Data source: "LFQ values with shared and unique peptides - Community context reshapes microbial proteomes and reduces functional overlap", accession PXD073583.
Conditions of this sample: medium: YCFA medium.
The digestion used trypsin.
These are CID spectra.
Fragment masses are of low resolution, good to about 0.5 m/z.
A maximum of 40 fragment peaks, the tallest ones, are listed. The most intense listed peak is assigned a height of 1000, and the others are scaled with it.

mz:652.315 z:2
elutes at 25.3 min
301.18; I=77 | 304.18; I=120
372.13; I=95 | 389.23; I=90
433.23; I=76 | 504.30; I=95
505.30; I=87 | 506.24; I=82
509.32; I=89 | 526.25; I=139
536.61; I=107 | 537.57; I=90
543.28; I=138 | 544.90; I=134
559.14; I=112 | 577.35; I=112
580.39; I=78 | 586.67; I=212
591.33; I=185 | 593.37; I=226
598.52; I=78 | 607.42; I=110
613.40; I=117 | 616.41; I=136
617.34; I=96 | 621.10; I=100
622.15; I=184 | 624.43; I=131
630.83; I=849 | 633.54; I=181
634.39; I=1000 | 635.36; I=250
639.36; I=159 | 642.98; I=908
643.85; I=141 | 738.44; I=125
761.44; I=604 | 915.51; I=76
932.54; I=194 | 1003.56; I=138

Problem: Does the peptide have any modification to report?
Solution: Yes, the peptide carries carbamylation on K5.

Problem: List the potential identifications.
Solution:
  NDAAK(carb)IGSAEER - 0.90

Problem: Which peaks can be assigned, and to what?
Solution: {"b3": 301.18, "y2": 304.18, "b4": 372.13, "y3": 433.23, "y4": 504.30, "b5-NH3": 526.25, "b5": 543.28, "y5": 591.33, "b6-NH3": 639.36, "parent-H2O++": 642.98, "y7": 761.44, "y8-NH3": 915.51, "y8": 932.54, "y9": 1003.56}